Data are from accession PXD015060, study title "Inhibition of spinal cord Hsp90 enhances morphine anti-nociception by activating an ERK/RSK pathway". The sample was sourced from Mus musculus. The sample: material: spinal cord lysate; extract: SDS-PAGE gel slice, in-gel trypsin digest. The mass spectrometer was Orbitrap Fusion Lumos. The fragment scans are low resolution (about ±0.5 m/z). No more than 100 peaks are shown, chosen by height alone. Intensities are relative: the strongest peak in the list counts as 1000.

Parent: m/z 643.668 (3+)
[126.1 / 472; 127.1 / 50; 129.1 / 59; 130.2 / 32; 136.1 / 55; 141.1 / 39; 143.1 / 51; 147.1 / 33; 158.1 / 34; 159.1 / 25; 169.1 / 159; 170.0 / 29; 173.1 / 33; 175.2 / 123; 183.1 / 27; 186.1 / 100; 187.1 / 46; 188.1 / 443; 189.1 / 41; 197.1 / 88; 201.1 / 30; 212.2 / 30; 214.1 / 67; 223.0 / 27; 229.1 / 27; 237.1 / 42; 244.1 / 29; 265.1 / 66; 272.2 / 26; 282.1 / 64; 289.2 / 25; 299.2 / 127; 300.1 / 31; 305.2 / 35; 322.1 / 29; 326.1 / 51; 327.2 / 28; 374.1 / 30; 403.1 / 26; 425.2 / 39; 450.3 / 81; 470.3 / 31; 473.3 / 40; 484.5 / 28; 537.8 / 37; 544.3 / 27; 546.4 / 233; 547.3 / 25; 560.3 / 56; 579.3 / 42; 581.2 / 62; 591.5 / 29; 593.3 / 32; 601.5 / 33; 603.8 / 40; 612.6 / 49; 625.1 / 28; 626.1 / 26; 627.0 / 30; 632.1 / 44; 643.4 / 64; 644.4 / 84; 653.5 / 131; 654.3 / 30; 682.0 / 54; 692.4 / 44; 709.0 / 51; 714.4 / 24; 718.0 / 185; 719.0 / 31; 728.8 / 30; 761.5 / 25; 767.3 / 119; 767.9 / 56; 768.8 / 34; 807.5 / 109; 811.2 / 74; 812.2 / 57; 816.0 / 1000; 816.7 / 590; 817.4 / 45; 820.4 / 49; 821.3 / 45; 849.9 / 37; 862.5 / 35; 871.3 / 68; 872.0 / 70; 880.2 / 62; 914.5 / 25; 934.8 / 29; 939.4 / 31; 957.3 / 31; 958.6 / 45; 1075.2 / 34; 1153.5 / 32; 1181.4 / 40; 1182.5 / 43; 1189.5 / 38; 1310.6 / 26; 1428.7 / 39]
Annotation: 175.2 is y1+, 322.1 is y2+, 450.3 is y3+, 579.3 is y4+, 692.4 is y5+, 603.8 is y9++, 653.5 is y10++, 718.0 is y11++, 767.3 is y12++, 816.0 is y13++, 299.2 is b2+, 546.4 is y8++ or b9-H2O++
Rank 1: K(ac)QPVEVDRDQLEQFR
Certainty: 0.98
Modifications: acetylation on K1
Chemical formula: C83H133N25O28
Monoisotopic mass: 1927.9752 Da
Matched intensity: 29%
Protein match: Carbonic anhydrase 5B, mitochondrial (Ca5b, Q9QZA0)
Residues: 249-263
Organism: Mus musculus